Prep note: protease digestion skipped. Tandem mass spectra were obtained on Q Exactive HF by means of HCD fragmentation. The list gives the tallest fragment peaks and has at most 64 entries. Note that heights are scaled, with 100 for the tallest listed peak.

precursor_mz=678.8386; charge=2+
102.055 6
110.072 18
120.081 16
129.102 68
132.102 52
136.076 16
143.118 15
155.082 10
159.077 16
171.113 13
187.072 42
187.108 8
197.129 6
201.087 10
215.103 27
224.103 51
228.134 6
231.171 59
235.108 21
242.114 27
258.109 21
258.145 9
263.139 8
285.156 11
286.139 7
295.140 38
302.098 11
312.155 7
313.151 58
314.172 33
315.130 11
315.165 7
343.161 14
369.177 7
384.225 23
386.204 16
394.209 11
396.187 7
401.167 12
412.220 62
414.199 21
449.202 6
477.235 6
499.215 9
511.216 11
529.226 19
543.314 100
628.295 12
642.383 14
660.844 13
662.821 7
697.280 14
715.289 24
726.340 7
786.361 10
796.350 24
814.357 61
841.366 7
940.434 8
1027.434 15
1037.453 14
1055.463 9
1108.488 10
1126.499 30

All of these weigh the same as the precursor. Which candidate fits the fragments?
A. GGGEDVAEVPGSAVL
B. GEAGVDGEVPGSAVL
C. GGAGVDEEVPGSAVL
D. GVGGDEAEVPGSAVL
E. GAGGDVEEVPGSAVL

B - GEAGVDGEVPGSAVL.

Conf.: 0.99
Identified fragments: 102.055 = imm E | 132.102 = y1 | 143.118 = int(AV-CO) | 155.082 = int(PG) | 159.077 = a2 | 171.113 = int(AV) | 187.072 = b2 | 187.108 = int(VD-CO) | 197.129 = int(VP) | 201.087 = int(EA) | 215.103 = int(VD) | 224.103 = int(PGS-H2O) | 228.134 = int(AGV) | 231.171 = y2 | 242.114 = int(PGS) | 258.109 = b3 | 258.145 = int(SAV) | 286.139 = int(GEV) | 302.098 = int(DGE) | 313.151 = int(PGSA) | 315.130 = b4 | 315.165 = int(GSAV) | 343.161 = int(AGVD) | 386.204 = a5 | 396.187 = b5-H2O | 401.167 = int(VDGE) | 412.220 = int(PGSAV) | 414.199 = b5 | 511.216 = b6-H2O | 529.226 = b6 | 543.314 = y6 | 642.383 = y7 | 697.280 = b8-H2O | 715.289 = b8 | 786.361 = a9 | 796.350 = b9-H2O | 814.357 = b9 | 1037.453 = b12-H2O | 1055.463 = b12 | 1108.488 = b13-H2O | 1126.499 = b13